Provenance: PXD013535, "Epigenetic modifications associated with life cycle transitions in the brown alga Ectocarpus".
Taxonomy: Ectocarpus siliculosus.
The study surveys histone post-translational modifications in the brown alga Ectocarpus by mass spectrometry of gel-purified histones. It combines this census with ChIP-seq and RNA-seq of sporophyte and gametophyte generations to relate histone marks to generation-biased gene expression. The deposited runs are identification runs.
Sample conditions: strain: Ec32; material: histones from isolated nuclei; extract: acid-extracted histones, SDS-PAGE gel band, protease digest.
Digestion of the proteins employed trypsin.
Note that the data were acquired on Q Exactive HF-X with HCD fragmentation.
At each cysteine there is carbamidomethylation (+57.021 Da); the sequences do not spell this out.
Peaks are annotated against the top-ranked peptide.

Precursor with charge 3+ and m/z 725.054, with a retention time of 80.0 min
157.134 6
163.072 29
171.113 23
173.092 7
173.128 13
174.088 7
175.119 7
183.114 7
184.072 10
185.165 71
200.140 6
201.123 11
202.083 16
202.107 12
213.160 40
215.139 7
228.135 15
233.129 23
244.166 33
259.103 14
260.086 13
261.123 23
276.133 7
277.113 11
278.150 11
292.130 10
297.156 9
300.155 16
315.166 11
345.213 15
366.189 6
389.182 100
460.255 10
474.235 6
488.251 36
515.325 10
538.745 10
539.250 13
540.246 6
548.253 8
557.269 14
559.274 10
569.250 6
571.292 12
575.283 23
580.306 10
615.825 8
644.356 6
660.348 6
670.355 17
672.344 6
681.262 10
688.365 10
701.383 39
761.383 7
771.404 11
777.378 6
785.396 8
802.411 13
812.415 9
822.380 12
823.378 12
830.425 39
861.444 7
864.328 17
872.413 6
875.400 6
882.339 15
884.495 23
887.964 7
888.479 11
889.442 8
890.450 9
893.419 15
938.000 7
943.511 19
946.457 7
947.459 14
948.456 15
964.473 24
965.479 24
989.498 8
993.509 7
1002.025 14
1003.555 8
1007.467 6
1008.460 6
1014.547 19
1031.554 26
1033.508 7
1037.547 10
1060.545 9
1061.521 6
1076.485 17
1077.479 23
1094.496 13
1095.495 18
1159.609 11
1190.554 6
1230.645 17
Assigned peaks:
171.113  b2+
244.166  y2+
300.155  b3+
345.213  y3+
460.255  int(LFQA)
515.325  y5+
580.306  b10++
615.825  b11++
644.356  y6+
701.383  y7+
771.404  b7+
812.415  y8-H2O+
830.425  y8+
884.495  b8+
887.964  y16++
943.511  y9+
993.509  y18-NH3++
1002.025  y18++
1003.555  a9+
1014.547  y10+
1031.554  b9+
1037.547  y19++
1159.609  b10+
1230.645  b11+
Sequence: VAEVSRELFQALEGEGLTPK
Confidence: 0.99
Alternatives: nothing close
PTMs: none
Matched intensity: 27%
Bond coverage: 15 of 19
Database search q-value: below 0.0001
Observed mass: 2172.140 Da
Stretches of unproven order: S5-E7, G16-L17, P19-K20